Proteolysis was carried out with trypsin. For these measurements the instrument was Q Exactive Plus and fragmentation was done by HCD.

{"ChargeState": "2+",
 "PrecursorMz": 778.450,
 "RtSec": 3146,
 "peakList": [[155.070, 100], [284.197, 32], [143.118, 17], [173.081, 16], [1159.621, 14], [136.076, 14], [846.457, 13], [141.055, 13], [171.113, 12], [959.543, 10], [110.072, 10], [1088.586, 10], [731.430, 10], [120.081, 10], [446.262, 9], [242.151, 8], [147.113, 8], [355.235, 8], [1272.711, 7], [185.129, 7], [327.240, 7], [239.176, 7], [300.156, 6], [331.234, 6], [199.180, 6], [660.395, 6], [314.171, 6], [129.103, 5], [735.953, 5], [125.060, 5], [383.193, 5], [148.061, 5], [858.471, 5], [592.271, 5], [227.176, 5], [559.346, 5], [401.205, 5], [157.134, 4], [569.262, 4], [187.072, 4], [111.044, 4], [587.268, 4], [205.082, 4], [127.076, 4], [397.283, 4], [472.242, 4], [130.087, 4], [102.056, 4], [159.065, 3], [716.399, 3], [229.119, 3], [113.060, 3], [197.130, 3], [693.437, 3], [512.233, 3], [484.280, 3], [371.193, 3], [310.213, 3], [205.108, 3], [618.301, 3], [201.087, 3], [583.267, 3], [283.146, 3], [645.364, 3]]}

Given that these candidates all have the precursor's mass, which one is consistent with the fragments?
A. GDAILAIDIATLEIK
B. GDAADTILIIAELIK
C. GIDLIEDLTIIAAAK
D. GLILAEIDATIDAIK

GLILAEIDATIDAIK, labeled D.

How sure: confident, 99%
Peak assignments: y1 at 147.11; y3 at 331.23; y4 at 446.26; y5 at 559.35; y6 at 660.40; y7 at 731.43; y8 at 846.46; y9 at 959.54; y10 at 1088.59; y11 at 1159.62; y12 at 1272.71; b2 at 171.11; b3 at 284.20; b4 at 397.28; y1-H2O at 129.10; y1-NH3 at 130.09; a2 at 143.12; internal IDA at 300.16; internal LAE at 314.17; internal IDAT at 401.21; Imm-E at 102.06